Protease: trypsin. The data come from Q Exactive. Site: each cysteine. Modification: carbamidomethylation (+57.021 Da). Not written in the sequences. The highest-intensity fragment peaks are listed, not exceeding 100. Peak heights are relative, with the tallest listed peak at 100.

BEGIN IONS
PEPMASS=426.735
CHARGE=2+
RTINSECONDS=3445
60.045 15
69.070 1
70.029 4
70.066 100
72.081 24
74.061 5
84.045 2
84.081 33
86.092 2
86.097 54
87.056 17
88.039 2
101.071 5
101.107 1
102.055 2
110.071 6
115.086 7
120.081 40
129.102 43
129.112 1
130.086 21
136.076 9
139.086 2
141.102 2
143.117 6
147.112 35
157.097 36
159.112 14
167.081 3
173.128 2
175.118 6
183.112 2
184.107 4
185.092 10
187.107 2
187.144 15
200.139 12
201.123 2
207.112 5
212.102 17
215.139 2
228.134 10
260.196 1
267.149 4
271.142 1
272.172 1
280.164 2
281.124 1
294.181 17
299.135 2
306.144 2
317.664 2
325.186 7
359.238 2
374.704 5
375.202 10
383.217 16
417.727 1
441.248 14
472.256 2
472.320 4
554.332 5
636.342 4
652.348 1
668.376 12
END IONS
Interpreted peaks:
m/z 70.066: immonium P
m/z 86.097: immonium L/I
m/z 129.102: y1-H2O
m/z 120.081: immonium F
m/z 157.097: a2
m/z 147.112: y1
m/z 84.081: immonium K-NH3
m/z 130.086: y1-NH3
m/z 87.056: immonium N
m/z 294.181: y2
m/z 212.102: PN internal
m/z 383.217: y6 2+
m/z 60.045: a1
m/z 441.248: y3
m/z 668.376: y5
m/z 200.139: NI-CO internal
m/z 375.202: NIF internal
m/z 185.092: b2
m/z 228.134: NI internal
m/z 325.186: PNI internal
m/z 554.332: y4
m/z 374.704: y6-NH3 2+
m/z 184.107: PN-CO internal
m/z 167.081: b2-H2O
m/z 299.135: b3
m/z 472.256: PNIF internal
m/z 281.124: b3-H2O
m/z 417.727: precursor-H2O 2+
m/z 271.142: a3
m/z 101.107: immonium K
First choice: SPNIFFK (secure, 99%)
Modified residues: none
Calculated monoisotopic mass: 851.4541 Da
Backbone bonds with an ion: 6 of 6
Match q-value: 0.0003